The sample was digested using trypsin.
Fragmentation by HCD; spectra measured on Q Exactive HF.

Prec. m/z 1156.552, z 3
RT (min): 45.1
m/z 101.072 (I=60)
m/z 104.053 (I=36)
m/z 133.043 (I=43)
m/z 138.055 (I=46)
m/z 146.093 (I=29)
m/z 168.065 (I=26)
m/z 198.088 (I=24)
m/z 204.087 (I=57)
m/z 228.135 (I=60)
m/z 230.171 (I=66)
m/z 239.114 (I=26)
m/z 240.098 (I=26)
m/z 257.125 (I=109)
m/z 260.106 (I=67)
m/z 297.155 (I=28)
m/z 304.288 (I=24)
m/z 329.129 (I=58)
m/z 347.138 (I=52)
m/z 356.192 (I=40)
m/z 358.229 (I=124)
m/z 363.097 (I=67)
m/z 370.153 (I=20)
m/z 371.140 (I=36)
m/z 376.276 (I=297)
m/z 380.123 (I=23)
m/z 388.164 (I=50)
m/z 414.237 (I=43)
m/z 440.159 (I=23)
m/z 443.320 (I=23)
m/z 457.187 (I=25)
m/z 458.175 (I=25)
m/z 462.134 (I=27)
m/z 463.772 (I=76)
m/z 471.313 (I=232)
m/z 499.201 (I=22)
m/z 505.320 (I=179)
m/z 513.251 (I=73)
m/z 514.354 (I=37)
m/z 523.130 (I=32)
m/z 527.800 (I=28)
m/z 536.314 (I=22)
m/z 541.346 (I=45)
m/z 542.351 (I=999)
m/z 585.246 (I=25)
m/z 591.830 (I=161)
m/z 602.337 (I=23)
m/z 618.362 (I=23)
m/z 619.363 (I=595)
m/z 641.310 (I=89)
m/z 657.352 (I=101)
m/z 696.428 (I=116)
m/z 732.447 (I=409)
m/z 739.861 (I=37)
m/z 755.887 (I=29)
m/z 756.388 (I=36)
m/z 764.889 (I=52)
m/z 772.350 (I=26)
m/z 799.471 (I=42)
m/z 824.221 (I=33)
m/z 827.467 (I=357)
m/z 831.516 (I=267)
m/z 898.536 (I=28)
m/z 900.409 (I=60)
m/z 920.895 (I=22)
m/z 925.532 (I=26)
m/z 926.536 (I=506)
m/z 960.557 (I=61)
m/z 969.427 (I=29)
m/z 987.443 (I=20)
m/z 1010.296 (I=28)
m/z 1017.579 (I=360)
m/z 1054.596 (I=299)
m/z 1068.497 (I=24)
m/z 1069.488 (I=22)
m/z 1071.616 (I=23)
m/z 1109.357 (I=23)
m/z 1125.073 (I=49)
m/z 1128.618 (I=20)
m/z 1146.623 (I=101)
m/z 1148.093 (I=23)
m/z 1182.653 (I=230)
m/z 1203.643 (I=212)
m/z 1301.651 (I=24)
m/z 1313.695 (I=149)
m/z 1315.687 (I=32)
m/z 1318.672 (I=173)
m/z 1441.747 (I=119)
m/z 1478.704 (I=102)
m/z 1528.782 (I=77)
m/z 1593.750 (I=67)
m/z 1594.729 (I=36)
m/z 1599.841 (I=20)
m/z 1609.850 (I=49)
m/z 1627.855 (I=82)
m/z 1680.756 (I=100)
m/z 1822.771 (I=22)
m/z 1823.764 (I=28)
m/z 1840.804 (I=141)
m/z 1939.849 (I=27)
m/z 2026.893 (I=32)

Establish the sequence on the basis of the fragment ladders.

At charge 3+, a precursor m/z of 1156.552 gives a neutral mass of 3466.634 Da.

Take water plus a proton (19.018) as the start and read the y series from the C-terminus:
y1 376.276: +357.258 = K(+229.16)
y2 505.320: +129.044 = E
y3 619.363: +114.043 = N
y4 732.447: +113.084 = L/I
y5 831.516: +99.069 = V
y6 960.557: +129.041 = E
y7 1017.579: +57.022 = G
y8 1146.623: +129.044 = E
y9 1203.643: +57.020 = G
y10 1318.672: +115.029 = a gap consistent with D
y11 1478.704: +160.032 = C(+57.02)
y13 1680.756: +202.052 = maybe D + S; order not shown
y14 1840.804: +160.048 = C(+57.02)
y ion 2026.893: +186.089 = maybe W, or S + V; order not shown
Delta mass, final y ion to intact peptide (MH+): 1440.75 = a stretch of undetermined residues

b ladder as read from the N-terminus, with a proton (1.007) as the base:
b1 358.229: +357.222 = Q with the terminal +229.16
b2 471.313: +113.084 = L/I
b3 542.351: +71.038 = A
b5 696.428: +154.077 = maybe G + P; order not shown
b6 827.467: +131.039 = M
b7 926.536: +99.069 = V
b8 1054.596: +128.060 = Q
b9 1182.653: +128.057 = Q
b10 1313.695: +131.042 = M
b11 1441.747: +128.052 = Q
b12 1528.782: +87.035 = S
b13 1627.855: +99.073 = V

Combined: [TMT6plex]-QLA[154.077 Da]MVQQMQSVC[Carbamidomethyl][202.052 Da]C[Carbamidomethyl][115.029 Da]GEGEVLNEK[TMT6plex]. These steps give only the mass of each gap. L stands for leucine or isoleucine, which have the same mass.

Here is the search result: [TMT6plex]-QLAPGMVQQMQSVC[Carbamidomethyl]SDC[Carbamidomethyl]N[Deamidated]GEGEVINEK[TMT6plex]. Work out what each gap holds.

Gap 154.077 -> PG (154.074)
Gap 202.052 -> SD (202.059)
Gap 115.029 -> N[Deamidated] (115.027)
The whole peptide comes to 3466.624 Da, against 3466.634 measured.

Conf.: very strong
Peaks accounted for:
542.351	b3
619.363	y3
926.536	b7
732.447	y4
1017.579	y7
827.467	b6
1054.596	b8
376.276	y1
831.516	y5
471.313	b2
1182.653	b9
1203.643	y9
505.320	y2
1318.672	y10
1313.695	b10
1840.804	y14
358.229	b1
1441.747	b11
696.428	b5
257.125	internal-QQ
1478.704	y11
1146.623	y8
1680.756	y13
641.310	internal-PGMVQQ
1627.855	b13
1528.782	b12
513.251	internal-PGMVQ
363.097	internal-C[Carbamidomethyl]SD
260.106	internal-QM
230.171	tag ion
960.557	y6
228.135	internal-VQ
101.072	imm(Q)
329.129	internal-MQS-18
347.138	internal-MQS
388.164	internal-QQM
1609.850	b13-18
133.043	imm(C(cam))
799.471	a6
356.192	internal-VQQ
739.861	y11^2
514.354	a3
104.053	imm(M)
2026.893	y16
523.130	internal-C[Carbamidomethyl]SDC[Carbamidomethyl]
1823.764	y14-17
898.536	a7
1939.849	y15
1301.651	y10-17
443.320	a2
602.337	y3-17
1822.771	y14-18
920.895	y14^2
1128.618	y8-18